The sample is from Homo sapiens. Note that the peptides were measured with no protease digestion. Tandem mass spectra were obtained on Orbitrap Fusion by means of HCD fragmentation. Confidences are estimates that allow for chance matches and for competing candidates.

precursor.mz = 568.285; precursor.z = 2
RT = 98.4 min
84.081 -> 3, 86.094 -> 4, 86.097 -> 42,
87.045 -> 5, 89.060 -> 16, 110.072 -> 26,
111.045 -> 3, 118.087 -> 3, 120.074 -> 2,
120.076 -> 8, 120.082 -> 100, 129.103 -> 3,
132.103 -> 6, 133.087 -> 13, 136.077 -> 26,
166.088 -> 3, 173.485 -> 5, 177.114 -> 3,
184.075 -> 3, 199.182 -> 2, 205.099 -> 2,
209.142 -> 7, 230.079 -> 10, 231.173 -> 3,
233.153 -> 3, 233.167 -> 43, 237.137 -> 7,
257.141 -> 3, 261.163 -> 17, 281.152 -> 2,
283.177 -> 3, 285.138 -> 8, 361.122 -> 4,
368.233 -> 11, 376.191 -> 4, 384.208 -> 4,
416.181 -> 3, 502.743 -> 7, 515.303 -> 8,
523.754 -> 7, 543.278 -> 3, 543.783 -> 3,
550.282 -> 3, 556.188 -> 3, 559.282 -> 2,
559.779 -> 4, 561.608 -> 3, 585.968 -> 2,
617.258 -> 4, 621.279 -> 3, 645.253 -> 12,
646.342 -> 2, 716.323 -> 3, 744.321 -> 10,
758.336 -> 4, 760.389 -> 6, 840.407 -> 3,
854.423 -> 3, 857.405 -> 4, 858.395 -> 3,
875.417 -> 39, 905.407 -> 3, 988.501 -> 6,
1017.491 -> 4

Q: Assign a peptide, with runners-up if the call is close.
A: FLDNMFHVL [99%]

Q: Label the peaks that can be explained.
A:
m/z 120.08: imm(F)
m/z 233.17: a(2)
m/z 86.10: imm(L/I)
m/z 875.42: y(7)
m/z 110.07: imm(H)
m/z 261.16: b(2)
m/z 368.23: y(3)
m/z 230.08: DN internal
m/z 285.14: FH internal
m/z 515.30: y(4)
m/z 502.74: b(8)^2
m/z 237.14: HV internal
m/z 209.14: HV-28 internal
m/z 132.10: y(1)
m/z 988.50: y(8)
m/z 760.39: y(6)
m/z 384.21: FHV internal
m/z 559.78: precursor-17^2
m/z 376.19: b(3)
m/z 857.41: y(7)-18
m/z 361.12: DNM internal
m/z 416.18: MFH internal
m/z 621.28: b(5)
m/z 231.17: y(2)
m/z 858.40: y(7)-17
m/z 905.41: b(7)
m/z 257.14: FH-28 internal
m/z 559.28: precursor-18^2
m/z 646.34: y(5)

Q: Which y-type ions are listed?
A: y1, y2, y3, y4, y5, y6, y7 and y8.

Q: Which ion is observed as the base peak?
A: The ion at m/z 120.082 is imm(F), corresponding to the immonium ion of phenylalanine.

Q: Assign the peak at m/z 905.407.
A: That peak, m/z 905.407, is b(7): the first 7 residues (FLDNMFH), charge 1+.

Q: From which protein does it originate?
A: UDP-sugar transporter protein SLC35A5 (SLC35A5, Q9BS91), residues 326 to 334.